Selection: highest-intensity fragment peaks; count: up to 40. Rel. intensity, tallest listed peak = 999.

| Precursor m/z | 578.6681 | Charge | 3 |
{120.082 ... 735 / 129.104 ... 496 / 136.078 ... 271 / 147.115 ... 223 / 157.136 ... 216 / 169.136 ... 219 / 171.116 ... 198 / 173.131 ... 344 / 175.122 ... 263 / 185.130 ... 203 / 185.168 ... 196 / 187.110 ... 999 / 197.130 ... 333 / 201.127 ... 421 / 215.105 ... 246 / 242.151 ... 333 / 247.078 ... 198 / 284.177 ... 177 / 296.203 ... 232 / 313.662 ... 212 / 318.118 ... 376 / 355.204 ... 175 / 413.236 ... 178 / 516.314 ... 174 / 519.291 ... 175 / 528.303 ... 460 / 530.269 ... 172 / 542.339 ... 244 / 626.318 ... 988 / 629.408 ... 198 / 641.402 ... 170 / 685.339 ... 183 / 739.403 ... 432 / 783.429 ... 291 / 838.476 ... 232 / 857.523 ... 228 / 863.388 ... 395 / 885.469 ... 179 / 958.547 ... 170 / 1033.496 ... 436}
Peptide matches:
- IQELVEAIVLPMNHK - very high
Mods: none
Chemical formula: C78H132N20O22S
Error: +16.1 ppm
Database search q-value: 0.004
Source protein: 26S proteasome regulatory subunit 6A (PSMC3, P17980)
Residues: 195-209
Matched peaks: y1-H2O+ = 129.10 | y1+ = 147.12 | b2+ = 242.15 | y2+ = 284.18 | y5++ = 313.66 | y5+ = 626.32 | y6+ = 739.40 | b7+ = 783.43 | y7+ = 838.48

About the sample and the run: Sample from Homo sapiens. The sample: strain: HK-2; material: cells. Digestion protease: trypsin. For these measurements the instrument was Q Exactive and fragmentation was done by HCD.